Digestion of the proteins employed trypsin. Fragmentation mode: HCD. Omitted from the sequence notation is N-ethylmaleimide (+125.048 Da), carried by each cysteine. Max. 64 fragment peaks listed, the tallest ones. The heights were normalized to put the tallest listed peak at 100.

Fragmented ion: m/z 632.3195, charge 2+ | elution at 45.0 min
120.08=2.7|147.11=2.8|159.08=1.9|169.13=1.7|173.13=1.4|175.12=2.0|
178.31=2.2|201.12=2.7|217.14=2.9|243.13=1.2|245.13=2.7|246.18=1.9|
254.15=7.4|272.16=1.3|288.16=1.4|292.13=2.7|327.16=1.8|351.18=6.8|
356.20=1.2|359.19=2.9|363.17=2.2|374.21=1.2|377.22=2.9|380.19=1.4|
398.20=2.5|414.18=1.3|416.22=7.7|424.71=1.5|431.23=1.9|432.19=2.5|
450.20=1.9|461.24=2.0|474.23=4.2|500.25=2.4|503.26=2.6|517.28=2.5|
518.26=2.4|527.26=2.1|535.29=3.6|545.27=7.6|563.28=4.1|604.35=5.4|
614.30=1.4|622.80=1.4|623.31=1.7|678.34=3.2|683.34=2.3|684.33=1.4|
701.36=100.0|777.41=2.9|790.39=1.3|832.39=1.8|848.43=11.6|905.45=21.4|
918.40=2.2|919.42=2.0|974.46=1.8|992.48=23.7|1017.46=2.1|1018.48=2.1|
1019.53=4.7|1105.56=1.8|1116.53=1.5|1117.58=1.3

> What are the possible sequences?
1. ASLSGFPTSPSGR	99%

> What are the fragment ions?
175.12	y1
503.26	y5
701.36	y7
351.18	y7++
424.71	y8++
905.45	y9
992.48	y10
1105.56	y11
159.08	b2
272.16	b3
359.19	b4
563.28	b6
683.34	y7-H2O
684.33	y7-NH3
974.46	y10-H2O
254.15	b3-H2O
398.20	b5-H2O
545.27	b6-H2O
535.29	a6
623.31	precursor-H2O++
173.13	int. SL-CO
201.12	int. SL
245.13	int. FP
288.16	int. SLS
292.13	int. SGF
120.08	F immonium